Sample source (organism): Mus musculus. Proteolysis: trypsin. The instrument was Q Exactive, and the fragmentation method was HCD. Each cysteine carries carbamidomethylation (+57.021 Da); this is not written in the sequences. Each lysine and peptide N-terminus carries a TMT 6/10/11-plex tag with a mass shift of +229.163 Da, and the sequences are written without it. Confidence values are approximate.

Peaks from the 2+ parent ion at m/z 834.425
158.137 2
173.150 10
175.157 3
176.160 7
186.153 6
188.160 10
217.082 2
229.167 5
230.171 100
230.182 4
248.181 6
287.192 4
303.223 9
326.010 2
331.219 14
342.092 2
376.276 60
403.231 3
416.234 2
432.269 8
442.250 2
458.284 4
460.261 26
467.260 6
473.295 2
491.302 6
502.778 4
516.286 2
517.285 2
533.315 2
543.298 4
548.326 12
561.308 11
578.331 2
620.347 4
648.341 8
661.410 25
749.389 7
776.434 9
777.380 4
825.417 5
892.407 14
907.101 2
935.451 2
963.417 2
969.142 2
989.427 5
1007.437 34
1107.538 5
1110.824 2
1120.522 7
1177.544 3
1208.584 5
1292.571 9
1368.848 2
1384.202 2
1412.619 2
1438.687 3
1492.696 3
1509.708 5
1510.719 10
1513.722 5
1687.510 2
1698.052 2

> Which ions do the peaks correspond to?
376.276 is y1 +K, 491.302 is y2 +D, 548.326 is y3 +G, 661.410 is y4 +L, 776.434 is y5 +D, 1107.538 is y8 +SED, 1208.584 is y9 +T, 331.219 is b1 +T, 460.261 is b2 +E, 561.308 is b3 +T, 648.341 is b4 +S, 777.380 is b5 +E, 892.407 is b6 +D, 1007.437 is b7 +D, 1120.522 is b8 +L, 1177.544 is b9 +G, 1292.571 is b10 +D, 473.295 is y2-H2O, 442.250 is b2-H2O, 543.298 is b3-H2O, 989.427 is b7-H2O, 303.223 is a1, 432.269 is a2, 533.315 is a3, 620.347 is a4, 749.389 is a5, 825.417 is precursor-H2O^2, 217.082 is internal SE, 230.171 is intact tag

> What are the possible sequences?
TETSEDDLGDK
Assignment confidence: 99%
Other candidates: none found

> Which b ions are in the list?
b1, b2, b3, b4, b5, b6, b7, b8, b9 and b10.

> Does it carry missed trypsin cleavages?
Zero.